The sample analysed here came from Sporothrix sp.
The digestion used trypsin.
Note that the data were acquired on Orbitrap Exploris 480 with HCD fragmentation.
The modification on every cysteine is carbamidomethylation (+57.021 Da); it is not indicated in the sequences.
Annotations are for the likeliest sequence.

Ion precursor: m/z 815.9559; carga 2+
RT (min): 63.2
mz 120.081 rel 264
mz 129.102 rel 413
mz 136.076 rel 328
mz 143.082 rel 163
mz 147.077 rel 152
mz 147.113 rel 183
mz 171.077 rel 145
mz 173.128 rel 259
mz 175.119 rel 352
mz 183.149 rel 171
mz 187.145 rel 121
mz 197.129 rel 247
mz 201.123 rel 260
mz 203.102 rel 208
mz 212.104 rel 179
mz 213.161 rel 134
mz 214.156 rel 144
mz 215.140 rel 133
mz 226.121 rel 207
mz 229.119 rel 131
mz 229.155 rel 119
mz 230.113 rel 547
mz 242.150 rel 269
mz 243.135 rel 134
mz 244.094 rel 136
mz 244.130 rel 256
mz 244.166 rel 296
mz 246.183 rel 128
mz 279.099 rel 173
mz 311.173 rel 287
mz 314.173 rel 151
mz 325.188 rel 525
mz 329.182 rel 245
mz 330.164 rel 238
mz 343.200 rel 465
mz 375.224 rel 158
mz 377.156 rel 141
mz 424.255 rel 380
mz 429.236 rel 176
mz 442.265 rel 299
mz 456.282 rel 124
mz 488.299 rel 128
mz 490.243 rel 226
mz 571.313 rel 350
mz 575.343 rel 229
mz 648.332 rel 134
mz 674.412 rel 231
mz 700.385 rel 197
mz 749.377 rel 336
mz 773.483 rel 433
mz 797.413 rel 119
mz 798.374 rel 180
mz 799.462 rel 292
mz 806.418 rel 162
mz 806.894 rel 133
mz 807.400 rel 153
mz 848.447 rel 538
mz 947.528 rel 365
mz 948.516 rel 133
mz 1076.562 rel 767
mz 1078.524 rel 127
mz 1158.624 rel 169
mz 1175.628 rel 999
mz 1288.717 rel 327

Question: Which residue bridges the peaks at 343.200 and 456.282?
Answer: Difference 113.082, in line with leucine or isoleucine (L/I) (residue mass 113.084).

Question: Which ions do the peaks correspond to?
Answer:
175.119: y1 +R
648.332: y5
749.377: y6 +T
848.447: y7 +V
947.528: y8 +V
1076.562: y9 +E
1175.628: y10 +V
1288.717: y11 +I
215.140: b2 +IT
343.200: b3 +Q
456.282: b4 +I
700.385: y12-NH3++
197.129: b2-H2O
325.188: b3-H2O
187.145: a2
330.164: int VTE
429.236: int EVVT
442.265: int TQIV

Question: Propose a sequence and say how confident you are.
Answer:
1. ITQIVEVVTESEKR: 99%

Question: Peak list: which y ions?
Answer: y1, y5, y6, y7, y8, y9, y10 and y11.

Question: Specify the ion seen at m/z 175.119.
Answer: The annotation at m/z 175.119 is y1, which stands for the last residue (R), charge 1+.

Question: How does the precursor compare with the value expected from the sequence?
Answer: Against the calculated m/z of 815.9542, the error is +2.1 ppm.

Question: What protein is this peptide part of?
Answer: RNA helicase (DBP2, A0ABP0BAG1, Sporothrix eucalyptigena), residues 338 to 351 (other genes whose proteins hold it: 1).